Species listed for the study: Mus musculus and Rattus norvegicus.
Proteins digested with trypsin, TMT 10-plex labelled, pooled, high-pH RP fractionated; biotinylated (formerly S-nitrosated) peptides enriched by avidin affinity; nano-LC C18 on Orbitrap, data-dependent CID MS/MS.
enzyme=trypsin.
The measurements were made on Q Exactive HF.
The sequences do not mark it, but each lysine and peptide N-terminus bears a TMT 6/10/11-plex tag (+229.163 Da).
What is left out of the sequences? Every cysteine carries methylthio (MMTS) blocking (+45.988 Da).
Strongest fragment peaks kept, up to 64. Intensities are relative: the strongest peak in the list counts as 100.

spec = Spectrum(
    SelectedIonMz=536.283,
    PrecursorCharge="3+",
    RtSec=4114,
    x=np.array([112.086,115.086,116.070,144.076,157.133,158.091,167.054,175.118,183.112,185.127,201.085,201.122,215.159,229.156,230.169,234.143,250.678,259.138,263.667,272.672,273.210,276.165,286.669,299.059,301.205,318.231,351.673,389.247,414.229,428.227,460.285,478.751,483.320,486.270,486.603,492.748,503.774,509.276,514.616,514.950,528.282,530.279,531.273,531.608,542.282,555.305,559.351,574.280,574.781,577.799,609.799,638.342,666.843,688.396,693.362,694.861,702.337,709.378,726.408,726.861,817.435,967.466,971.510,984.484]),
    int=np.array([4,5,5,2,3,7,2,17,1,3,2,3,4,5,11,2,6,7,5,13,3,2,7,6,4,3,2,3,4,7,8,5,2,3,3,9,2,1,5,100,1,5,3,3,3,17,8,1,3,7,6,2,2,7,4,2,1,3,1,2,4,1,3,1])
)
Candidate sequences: {"ARDM(ox)AEEVAITR": "99%"}
Bond coverage: 10 of 11; Neutral mass: 1605.827 Da; Stretches of unproven order: M4-A5
Fragment assignments:
ion	m/z
y1	175.118
y2	276.165
y3	389.247
y4	460.285
y5	559.351
y6	688.396
y7	817.435
b1	301.205
b2^2	229.156
b3^2	286.669
b8^2	574.280
b9^2	609.799
y1-NH3	158.091
y2-NH3	259.138
y9-CH4SO	971.510
b3-NH3	555.305
b4-NH3	702.337
b4-NH3^2	351.673
b5-CH4SO	726.408
b7-CH4SO	984.484
a1	273.210
precursor-CH4SO^3	514.950
precursor-H2O^3	530.279
immonium R-NH3	112.086
tag ion	230.169